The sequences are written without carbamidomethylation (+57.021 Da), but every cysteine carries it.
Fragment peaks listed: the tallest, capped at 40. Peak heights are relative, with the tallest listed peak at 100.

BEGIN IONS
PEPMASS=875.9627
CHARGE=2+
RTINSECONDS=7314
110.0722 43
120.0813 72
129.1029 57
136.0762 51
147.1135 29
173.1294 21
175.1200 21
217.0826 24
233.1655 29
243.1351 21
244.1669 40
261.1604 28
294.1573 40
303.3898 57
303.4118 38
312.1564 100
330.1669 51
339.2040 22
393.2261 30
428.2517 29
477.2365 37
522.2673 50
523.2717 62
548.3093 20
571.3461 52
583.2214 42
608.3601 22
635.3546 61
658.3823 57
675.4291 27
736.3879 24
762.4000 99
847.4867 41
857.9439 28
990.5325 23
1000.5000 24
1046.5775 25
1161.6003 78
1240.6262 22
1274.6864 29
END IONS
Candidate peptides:
1. DTIFIDSSTISPDLVK (0.99)
Modifications: none | Theoretical neutral mass: 1749.9036 Da | Precursor error: +4.1 ppm | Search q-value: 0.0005 | Protein: 3-hydroxyisobutyrate dehydrogenase, mitochondrial (Hibadh, Q9V8M5) | Residues: 113-128 | Neutral mass: 1749.911 Da | Stretches of unproven order: D1-T2, S7-I10, P12-V15
Assignments: b3-H2O at 312.16; y11 at 1161.60; immonium F at 120.08; y1-H2O at 129.10; y6 at 658.38; y5 at 571.35; b3 at 330.17; b4 at 477.24; y1 at 147.11; y12 at 1274.69; y10 at 1046.58; b2 at 217.08

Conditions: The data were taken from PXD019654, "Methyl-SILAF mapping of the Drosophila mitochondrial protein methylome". The sample was taken from Drosophila melanogaster. Enzymatic digestion was performed using trypsin. How were the ions fragmented? By HCD.